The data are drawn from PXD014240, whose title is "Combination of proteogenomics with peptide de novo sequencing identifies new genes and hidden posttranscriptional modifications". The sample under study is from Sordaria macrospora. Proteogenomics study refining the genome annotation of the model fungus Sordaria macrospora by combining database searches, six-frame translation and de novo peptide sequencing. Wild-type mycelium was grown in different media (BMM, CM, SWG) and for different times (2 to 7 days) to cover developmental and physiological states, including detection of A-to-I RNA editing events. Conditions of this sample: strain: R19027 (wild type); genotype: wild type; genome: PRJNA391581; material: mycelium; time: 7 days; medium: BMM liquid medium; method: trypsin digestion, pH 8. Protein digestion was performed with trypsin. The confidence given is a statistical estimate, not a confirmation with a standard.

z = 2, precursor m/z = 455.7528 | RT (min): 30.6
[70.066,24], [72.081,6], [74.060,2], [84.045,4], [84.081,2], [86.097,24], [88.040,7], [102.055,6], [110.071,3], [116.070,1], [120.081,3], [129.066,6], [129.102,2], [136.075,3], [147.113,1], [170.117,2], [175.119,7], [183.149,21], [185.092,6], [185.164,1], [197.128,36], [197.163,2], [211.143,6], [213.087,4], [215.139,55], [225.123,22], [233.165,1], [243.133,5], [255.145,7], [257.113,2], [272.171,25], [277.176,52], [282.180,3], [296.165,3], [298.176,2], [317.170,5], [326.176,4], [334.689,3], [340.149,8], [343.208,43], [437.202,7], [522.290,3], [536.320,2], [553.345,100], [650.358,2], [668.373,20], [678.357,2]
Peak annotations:
- 70.066: P immonium
- 84.045: E-H2O immonium
- 86.097: L/I immonium
- 88.040: D immonium
- 102.055: a1
- 175.119: y1
- 183.149: internal-PI-CO
- 185.092: internal-DP-CO
- 211.143: internal-PI
- 213.087: internal-DP
- 215.139: a2
- 225.123: b2-H2O
- 243.133: b2
- 255.145: y2-NH3
- 272.171: y2
- 277.176: y5++
- 282.180: internal-PIA
- 334.689: y6++
- 340.149: b3-H2O
- 343.208: y3
- 437.202: b4-H2O
- 536.320: y5-NH3
- 553.345: y5
- 650.358: y6-H2O
- 668.373: y6
Rank 1: EIDPIAPR (confidence 99%)
Mods: none; Matched intensity: 83%; From protein: glutamate--tRNA ligase (SMACR_05130, A0A8S8ZMM9); Observed mass: 909.491 Da; Stretches of unproven order: E1-I2, P4-I5